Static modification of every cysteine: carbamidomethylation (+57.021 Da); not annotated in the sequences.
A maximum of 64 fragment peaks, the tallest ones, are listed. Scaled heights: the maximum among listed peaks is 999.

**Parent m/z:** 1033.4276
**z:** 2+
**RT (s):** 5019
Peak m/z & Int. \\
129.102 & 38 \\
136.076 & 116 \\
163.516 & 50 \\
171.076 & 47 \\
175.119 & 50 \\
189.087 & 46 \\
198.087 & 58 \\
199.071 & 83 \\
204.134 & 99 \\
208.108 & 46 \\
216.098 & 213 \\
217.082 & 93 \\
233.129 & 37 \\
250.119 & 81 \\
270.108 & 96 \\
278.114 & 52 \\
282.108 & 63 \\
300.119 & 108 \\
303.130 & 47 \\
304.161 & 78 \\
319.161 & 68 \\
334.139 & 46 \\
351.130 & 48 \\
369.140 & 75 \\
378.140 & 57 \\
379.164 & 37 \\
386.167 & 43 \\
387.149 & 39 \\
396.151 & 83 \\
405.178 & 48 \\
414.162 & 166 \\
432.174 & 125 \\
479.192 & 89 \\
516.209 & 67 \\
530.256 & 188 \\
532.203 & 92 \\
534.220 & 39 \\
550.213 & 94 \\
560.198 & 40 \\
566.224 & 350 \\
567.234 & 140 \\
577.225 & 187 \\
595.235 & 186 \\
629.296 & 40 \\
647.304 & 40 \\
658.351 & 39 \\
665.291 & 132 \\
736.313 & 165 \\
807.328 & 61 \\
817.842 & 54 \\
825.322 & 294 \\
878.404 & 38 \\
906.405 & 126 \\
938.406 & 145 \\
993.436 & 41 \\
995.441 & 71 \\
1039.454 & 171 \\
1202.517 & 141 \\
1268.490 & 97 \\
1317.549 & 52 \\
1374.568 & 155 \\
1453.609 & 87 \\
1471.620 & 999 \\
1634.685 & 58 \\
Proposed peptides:
* ESTNYPGDYTLCVSCDGK, 0.99
Modifications: only the fixed ones
Theoretical neutral mass: 2064.8405 Da
Intensity explained: 71%
Bonds covered: 14 of 17
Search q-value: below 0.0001
Species: Homo sapiens
Neutral mass: 2064.841 Da
Order not shown by the fragments: E1-S2, T3-N4, G17-K18
Explained peaks: 1471.620 y13; 566.224 y5; 825.322 y7; 216.098 internal TN; 577.225 b5-H2O; 595.235 b5; 1039.454 y9; 414.162 b4-H2O; 736.313 y13 2+; 1374.568 y12; 938.406 y8; 1202.517 y10; 665.291 y6; 432.174 b4; 136.076 imm(Y); 300.119 b3-H2O; 204.134 y2; 270.108 internal PGD; 217.082 b2; 479.192 y4; 1453.609 y13-H2O; 199.071 b2-H2O; 250.119 internal NY-CO; 319.161 y3; 198.087 internal TN-H2O; 1634.685 y14; 817.842 y14 2+; 278.114 internal NY; 1317.549 y11; 303.130 internal STN; 189.087 a2; 647.304 internal PGDYTL; 534.220 internal PGDYT; 129.102 y1-H2O; 379.164 internal TNY

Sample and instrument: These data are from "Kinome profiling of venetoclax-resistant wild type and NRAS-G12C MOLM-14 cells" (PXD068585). Species sampled: Homo sapiens. The sample was digested using trypsin. Instrument used: Q Exactive HF. Fragmentation used: HCD.